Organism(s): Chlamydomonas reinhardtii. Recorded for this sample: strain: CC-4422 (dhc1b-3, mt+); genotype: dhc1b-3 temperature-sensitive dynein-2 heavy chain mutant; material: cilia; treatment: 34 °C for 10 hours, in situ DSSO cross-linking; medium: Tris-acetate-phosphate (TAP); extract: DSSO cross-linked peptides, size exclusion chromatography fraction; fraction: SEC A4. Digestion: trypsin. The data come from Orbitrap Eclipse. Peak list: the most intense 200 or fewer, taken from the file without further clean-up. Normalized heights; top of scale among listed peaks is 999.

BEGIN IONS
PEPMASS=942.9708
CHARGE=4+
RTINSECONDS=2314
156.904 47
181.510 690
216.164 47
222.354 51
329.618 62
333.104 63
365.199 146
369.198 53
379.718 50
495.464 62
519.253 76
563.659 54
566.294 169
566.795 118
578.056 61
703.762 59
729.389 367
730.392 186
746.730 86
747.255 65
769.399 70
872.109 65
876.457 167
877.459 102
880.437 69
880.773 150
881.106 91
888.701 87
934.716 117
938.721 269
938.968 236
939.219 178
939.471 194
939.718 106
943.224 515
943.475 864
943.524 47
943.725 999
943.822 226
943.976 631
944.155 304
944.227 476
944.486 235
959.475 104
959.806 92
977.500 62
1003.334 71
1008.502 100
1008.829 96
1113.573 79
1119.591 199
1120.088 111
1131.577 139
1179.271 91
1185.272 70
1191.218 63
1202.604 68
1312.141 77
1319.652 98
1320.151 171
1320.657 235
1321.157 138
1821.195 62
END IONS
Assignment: MSPFMAADKITKPLLLVHGEDDNNPGTFPLQSER (uncertain)
Neutral mass: 3767.854 Da
Ion assignments: 519.253 y4, 729.389 y6, 365.199 y6²⁺, 876.457 y7, 977.500 y8, 1131.577 y10, 566.294 y10²⁺, 1319.652 b24²⁺, 1113.573 y10-H2O, 938.721 precursor-NH3⁴⁺, 566.795 y10²⁺ 13C, 730.392 y6 13C, 877.459 y7 13C, 938.968 precursor-NH3⁴⁺ 13C, 939.219 precursor-NH3⁴⁺ 13C2, 939.471 precursor-NH3⁴⁺ 13C3, 1320.151 b24²⁺ 13C, 1320.657 b24²⁺ 13C2, 1321.157 b24²⁺ 13C3